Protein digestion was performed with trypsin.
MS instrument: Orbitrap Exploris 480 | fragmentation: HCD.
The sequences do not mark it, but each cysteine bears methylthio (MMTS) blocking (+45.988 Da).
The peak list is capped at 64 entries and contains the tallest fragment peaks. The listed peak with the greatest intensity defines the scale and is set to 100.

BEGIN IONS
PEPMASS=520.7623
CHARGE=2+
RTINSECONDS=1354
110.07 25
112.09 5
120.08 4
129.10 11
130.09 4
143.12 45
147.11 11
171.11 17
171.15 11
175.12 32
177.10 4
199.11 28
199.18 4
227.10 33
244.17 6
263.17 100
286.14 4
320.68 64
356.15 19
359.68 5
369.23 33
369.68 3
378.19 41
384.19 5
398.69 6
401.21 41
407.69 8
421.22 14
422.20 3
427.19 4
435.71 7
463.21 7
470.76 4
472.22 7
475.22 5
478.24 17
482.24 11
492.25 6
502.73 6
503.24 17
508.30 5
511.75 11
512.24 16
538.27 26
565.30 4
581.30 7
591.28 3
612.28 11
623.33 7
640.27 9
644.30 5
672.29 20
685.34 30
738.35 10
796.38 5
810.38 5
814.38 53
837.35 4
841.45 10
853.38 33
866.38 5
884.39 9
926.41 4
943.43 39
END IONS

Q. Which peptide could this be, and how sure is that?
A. GLDDDRPPR
ID confidence: secure
Competing matches: none found

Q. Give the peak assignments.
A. 175.12 y1, 369.23 y3, 263.17 y4++, 320.68 y5++, 378.19 y6++, 435.71 y7++, 492.25 y8++, 171.11 b2, 286.14 b3, 672.29 b6, 508.30 y4-NH3, 623.33 y5-NH3, 738.35 y6-NH3, 369.68 y6-NH3++, 853.38 y7-NH3, 427.19 y7-NH3++, 143.12 a2, 644.30 a6, 512.24 p-NH3++, 112.09 imm. R-NH3

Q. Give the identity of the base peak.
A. m/z: 263.17 | Ion: y4++ | Description: the last 4 residues (RPPR), charge 2+

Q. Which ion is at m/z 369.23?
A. m/z 369.23 is identified as y3, representing the last 3 residues (PPR), charge 1+.